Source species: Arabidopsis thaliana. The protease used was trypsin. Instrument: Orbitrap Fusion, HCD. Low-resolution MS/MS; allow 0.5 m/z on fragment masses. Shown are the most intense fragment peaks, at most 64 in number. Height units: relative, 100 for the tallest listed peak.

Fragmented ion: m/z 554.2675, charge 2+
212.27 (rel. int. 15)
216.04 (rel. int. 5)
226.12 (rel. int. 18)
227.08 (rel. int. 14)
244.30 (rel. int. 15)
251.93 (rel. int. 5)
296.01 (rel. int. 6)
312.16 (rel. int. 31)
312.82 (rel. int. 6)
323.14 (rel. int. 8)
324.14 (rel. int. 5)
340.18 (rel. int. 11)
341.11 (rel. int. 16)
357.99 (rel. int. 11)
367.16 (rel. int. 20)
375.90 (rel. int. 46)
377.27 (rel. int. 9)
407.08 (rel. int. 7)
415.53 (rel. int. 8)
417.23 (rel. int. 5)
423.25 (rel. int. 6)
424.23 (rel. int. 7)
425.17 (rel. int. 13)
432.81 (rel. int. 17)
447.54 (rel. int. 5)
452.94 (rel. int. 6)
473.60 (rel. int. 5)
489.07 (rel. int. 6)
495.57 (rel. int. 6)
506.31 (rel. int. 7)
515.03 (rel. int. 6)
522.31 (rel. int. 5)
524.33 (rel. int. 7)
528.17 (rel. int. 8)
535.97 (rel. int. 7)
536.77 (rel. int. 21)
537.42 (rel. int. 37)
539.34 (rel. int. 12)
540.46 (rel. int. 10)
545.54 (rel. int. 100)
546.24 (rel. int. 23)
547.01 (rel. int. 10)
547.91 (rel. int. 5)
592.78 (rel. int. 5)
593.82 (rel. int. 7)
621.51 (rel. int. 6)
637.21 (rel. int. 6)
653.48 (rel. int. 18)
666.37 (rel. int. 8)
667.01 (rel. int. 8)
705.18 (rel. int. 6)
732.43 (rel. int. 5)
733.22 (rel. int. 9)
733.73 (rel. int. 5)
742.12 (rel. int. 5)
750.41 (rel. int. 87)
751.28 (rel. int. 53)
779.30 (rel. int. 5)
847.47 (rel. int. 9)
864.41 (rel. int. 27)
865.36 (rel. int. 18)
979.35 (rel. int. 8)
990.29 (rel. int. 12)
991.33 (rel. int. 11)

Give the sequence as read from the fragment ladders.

With a charge of 2+, the precursor at m/z 554.2675 amounts to 1106.520 Da as a neutral molecule.

y-ion ladder, read starting at the C-terminus, from H2O plus a proton (19.018):
y2 312.16: +293.14 = maybe H + R; order not shown
y3 425.17: +113.01 = L/I
y4 539.34: +114.17 = N
y5 653.48: +114.14 = N
y6 750.41: +96.93 = P
y7 864.41: +114.00 = N
y8 979.35: +114.94 = D
Mass difference, last y ion to MH+: 128.18 = K/Q

b ladder (N-terminus first), start = proton (1.007):
b2 244.30: +243.29 = maybe D + K/Q, or E + N, or G + W, or R + S; order not shown
b3 357.99: +113.69 = N

These steps get as far as (K/Q)DNPNNL[gap 293.14], leaving the gaps open. Leu and Ile weigh the same, so both are written L.

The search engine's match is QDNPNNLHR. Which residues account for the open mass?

HR accounts for the 293.14 gap (calc. 293.160).
The whole peptide comes to 1106.522 Da, against 1106.520 measured.

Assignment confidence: firm, 99%
Assigned peaks:
312.16 y2
425.17 y3
539.34 y4
653.48 y5
750.41 y6
375.90 y6^2
864.41 y7
432.81 y7^2
979.35 y8
244.30 b2
357.99 b3
522.31 y4-17
732.43 y6-18
847.47 y7-17
226.12 b2-18
340.18 b3-18
341.11 b3-17
666.37 b6-17
779.30 b7-17
216.04 a2
545.54 precursor-18^2
751.28 y6 13C
865.36 y7 13C